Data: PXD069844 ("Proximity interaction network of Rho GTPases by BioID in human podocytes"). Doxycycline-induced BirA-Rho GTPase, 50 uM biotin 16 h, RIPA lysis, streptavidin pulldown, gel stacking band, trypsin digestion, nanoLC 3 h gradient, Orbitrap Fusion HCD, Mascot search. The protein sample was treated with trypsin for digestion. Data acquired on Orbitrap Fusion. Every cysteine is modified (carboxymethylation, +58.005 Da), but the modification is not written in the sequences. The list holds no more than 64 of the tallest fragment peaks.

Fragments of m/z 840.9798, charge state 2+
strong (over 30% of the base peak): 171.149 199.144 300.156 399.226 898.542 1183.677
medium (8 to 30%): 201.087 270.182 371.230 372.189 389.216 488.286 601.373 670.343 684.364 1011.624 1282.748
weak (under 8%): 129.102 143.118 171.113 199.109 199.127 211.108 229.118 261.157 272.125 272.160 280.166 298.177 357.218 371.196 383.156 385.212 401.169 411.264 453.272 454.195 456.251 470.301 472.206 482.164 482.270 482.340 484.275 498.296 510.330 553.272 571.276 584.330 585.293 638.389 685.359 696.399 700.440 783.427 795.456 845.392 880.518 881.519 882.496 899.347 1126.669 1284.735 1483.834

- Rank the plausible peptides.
  1) VVAEVGDIPTVLVQNK, 99%

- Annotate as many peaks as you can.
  {"261.157": "y(2)", "389.216": "y(3)", "488.286": "y(4)", "601.373": "y(5)", "700.440": "y(6)", "898.542": "y(8)", "1011.624": "y(9)", "1183.677": "y(11)", "1282.748": "y(12)", "199.144": "b(2)", "270.182": "b(3)", "399.226": "b(4)", "498.296": "b(5)", "670.343": "b(7)", "783.427": "b(8)", "129.102": "y(1)-H2O", "372.189": "y(3)-NH3", "881.519": "y(8)-NH3", "171.149": "a(2)", "371.230": "a(4)", "470.301": "a(5)", "143.118": "internal VA-CO", "171.113": "internal VA", "199.109": "internal PT", "201.087": "internal AE", "211.108": "internal EV-H2O", "229.118": "internal EV", "272.125": "internal VGD", "280.166": "internal PTV-H2O", "298.177": "internal PTV", "300.156": "internal VAE", "385.212": "internal VGDI", "401.169": "internal EVGD", "411.264": "internal IPTV", "510.330": "internal PTVLV", "638.389": "internal PTVLVQ"}

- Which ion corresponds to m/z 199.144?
  That peak, m/z 199.144, is b(2): the first 2 residues (VV), charge 1+.